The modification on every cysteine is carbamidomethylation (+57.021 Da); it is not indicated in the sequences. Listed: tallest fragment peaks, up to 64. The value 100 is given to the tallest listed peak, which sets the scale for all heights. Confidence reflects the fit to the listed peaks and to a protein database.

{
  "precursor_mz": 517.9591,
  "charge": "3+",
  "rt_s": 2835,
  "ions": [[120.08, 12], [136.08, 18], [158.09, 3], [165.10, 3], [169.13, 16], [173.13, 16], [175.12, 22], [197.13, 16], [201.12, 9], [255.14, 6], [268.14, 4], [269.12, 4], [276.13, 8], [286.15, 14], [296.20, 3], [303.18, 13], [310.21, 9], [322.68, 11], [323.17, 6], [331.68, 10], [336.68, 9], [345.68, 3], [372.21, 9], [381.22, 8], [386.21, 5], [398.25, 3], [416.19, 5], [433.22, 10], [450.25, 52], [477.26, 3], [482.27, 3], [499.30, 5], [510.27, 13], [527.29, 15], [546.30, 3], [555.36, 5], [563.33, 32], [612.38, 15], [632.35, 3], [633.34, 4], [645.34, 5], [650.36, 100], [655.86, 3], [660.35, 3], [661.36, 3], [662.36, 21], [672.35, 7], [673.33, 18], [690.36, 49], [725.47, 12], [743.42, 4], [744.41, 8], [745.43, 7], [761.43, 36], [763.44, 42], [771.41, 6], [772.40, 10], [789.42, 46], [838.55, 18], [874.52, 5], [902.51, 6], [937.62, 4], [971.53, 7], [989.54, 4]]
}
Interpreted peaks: 120.08 F immonium; 136.08 Y immonium; 158.09 y1-NH3; 173.13 internal LS-CO; 175.12 y1; 201.12 internal LS; 255.14 b4-H2O++; 276.13 internal FQ; 286.15 y2-NH3; 303.18 y2; 336.68 b5-H2O++; 345.68 b5++; 381.22 b3-NH3; 386.21 b6-H2O++; 398.25 b3; 433.22 y3-NH3; 450.25 y3; 499.30 a4; 510.27 b4-NH3; 527.29 b4; 546.30 y4-NH3; 563.33 y4; 632.35 y5-H2O; 633.34 y5-NH3; 650.36 y5; 655.86 y10++; 662.36 a5; 672.35 b5-H2O; 673.33 b5-NH3; 690.36 b5; 745.43 y6-H2O; 761.43 a6; 763.44 y6; 771.41 b6-H2O; 772.40 b6-NH3; 789.42 b6; 874.52 a7; 902.51 b7; 971.53 b8-H2O; 989.54 b8
Suggested sequence: QIREYVLSLFQR
Reliability: very high
Mods: none | Matched intensity: 79% | Stretches of unproven order: Q1-I2

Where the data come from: Experimental condition: run type: standard. Precursors were fragmented using HCD. The sample consists of synthetic peptides.